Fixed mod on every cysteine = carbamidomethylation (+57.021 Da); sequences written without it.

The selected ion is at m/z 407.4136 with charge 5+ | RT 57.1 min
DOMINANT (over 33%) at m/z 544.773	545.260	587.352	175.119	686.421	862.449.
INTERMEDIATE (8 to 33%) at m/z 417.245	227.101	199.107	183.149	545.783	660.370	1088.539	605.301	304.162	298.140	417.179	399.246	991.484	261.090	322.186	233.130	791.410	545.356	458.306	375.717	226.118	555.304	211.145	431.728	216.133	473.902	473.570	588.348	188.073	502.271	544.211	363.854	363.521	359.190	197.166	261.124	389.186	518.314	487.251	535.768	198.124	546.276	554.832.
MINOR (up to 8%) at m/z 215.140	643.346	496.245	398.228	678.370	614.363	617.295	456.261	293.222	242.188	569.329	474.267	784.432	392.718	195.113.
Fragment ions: 175.119 [y1]; 304.162 [y2]; 417.245 [y3]; 660.370 [y5]; 791.410 [y6]; 862.449 [y7]; 431.728 [y7 2+]; 991.484 [y8]; 496.245 [y8 2+]; 1088.539 [y9]; 544.773 [y9 2+]; 363.521 [y9 3+]; 473.570 [y12 3+]; 242.188 [b2]; 502.271 [b4]; 643.346 [y5-NH3]; 487.251 [y8-H2O 2+]; 535.768 [y9-H2O 2+]; 298.140 [int. PEA]; 389.186 [int. KME]; 544.211 [int. PEAMD]; 363.854 [y9 3+ isotope]; 473.902 [y12 3+ isotope]
Putative peptide: IKMEIDSKPEAMDKLER, 99%
Molecular formula: C86H149N23O29S2 | Monoisotopic mass: 2032.0333 Da | Precursor mass error: -0.8 ppm | Matched intensity: 43% | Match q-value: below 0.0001

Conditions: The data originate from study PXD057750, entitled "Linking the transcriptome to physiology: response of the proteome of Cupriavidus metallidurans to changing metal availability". Sample organism: Cupriavidus metallidurans CH34. The sample: medium: Tris-buffered mineral salt medium with sodium gluconate. Protease for the digest: trypsin. Fragmentation by HCD; spectra measured on Orbitrap Exploris 480.